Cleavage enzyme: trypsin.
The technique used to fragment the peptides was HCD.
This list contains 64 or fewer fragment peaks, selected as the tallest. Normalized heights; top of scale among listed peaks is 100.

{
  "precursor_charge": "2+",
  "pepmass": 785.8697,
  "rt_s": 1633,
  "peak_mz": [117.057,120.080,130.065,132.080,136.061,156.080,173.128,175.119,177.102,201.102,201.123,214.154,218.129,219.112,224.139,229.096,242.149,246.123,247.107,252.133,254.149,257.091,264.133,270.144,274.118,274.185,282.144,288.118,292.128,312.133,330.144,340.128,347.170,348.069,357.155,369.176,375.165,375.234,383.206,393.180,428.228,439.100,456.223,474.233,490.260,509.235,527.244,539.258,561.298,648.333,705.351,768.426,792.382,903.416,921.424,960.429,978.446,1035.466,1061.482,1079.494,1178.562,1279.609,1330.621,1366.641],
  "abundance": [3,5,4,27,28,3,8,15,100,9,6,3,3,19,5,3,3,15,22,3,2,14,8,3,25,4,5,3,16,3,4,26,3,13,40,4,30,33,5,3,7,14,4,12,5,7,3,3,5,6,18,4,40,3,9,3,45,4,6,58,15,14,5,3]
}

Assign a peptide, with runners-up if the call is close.
[Carbamidomethyl]-FSTVTGESGSADTVR
Est. probability: 85%

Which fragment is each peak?
a1 = 177.102; y11 = 1079.494; y10 = 978.446; y8 = 792.382; y3 = 375.234; b3-H2O = 375.165; b2-H2O = 274.118; y7 = 705.351; b2 = 292.128; y1 = 175.119; y12 = 1178.562; y13 = 1279.609; b4-H2O = 474.233; y9 = 921.424; a2 = 264.133; internal-TV-CO = 173.128; y11-H2O = 1061.482; internal-TV = 201.123; y6 = 648.333; y4 = 490.260; Imm-F = 120.080; y5 = 561.298; y2 = 274.185; y9-H2O = 903.416; y14 = 1366.641; internal-TGE = 288.118; y10-H2O = 960.429; b3 = 393.180